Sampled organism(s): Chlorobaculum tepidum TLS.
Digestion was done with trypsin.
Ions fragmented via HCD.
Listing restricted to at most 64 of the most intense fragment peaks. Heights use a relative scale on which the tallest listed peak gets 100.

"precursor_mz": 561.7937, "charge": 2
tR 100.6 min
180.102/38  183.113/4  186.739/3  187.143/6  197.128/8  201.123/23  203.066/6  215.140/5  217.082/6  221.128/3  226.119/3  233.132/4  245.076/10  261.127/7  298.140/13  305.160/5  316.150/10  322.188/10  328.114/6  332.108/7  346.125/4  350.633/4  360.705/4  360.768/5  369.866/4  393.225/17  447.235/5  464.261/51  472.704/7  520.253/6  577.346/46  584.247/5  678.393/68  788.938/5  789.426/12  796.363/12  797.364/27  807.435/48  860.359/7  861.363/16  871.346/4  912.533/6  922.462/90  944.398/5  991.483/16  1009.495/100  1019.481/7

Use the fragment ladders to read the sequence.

The 2+ precursor at m/z 561.7937 corresponds to a neutral mass of 1121.573 Da.

y series read C-terminus first; origin at water plus a proton (19.018):
y2 322.188: +303.170 = perhaps F + R (order unknown)
y3 393.225: +71.037 = A
y4 464.261: +71.036 = A
y5 577.346: +113.085 = L/I
y6 678.393: +101.047 = T
y7 807.435: +129.042 = E
y8 922.462: +115.027 = D
y9 1009.495: +87.033 = S
End of the y ladder to MH+: 113.09 = L/I

The b series goes from the N-terminus, and its starting value is a proton (1.007):
b2 201.123: +200.116 = perhaps L/I + S, or T + V (order unknown)
b3 316.150: +115.027 = D

Combined: LSDETLAA<303.170>. These steps give only the mass of each gap. L = Leu or Ile.

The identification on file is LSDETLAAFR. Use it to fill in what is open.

The gap of 303.170 is FR, calculated 303.170.
Calculated mass 1121.572 Da; observed 1121.573 Da.

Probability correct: 99%
Fragment assignments:
b2-18	183.11
internal TL-28	187.14
internal TL-18	197.13
b2	201.12
internal SD	203.07
internal TL	215.14
internal DE-28	217.08
internal DE	245.08
b3-18	298.14
y2-17	305.16
b3	316.15
y2	322.19
internal DET-18	328.11
internal SDE	332.11
internal DET	346.13
y3	393.23
y4-17	447.24
y4	464.26
y5	577.35
y6	678.39
y7-18	789.43
y7	807.44
y8	922.46
y9-18	991.48
y9	1009.50